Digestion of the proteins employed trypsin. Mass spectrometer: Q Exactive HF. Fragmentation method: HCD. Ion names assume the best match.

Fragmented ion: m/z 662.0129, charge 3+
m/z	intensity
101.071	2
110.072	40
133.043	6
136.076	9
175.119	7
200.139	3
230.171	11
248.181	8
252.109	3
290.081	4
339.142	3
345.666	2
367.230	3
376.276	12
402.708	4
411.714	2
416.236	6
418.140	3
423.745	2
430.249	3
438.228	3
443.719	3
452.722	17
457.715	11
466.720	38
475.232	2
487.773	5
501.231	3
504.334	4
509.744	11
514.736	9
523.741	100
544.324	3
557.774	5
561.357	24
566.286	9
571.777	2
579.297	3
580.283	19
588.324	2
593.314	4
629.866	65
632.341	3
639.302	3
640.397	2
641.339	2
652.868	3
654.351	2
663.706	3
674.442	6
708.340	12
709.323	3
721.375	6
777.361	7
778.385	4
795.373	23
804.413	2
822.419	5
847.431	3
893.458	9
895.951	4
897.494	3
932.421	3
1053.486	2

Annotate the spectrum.
376.28 → y1 +K[+229.1629]
504.33 → y2 +Q
561.36 → y3 +G
674.44 → y4 +L
430.25 → b2 +[+229.1629]-AE
593.31 → b3 +Y
721.38 → b4 +Q
822.42 → b5 +T
893.46 → b6 +A
1053.49 → b7 +C[+57.0215]
544.32 → y3-NH3
804.41 → b5-H2O
101.07 → imm Q
133.04 → imm C(cam)
136.08 → imm Y
230.17 → whole tag

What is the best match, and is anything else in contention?
[+229.1629]-AEYQTAC[+57.0215]EQLGQK[+229.1629] 99%

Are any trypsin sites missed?
No site was missed.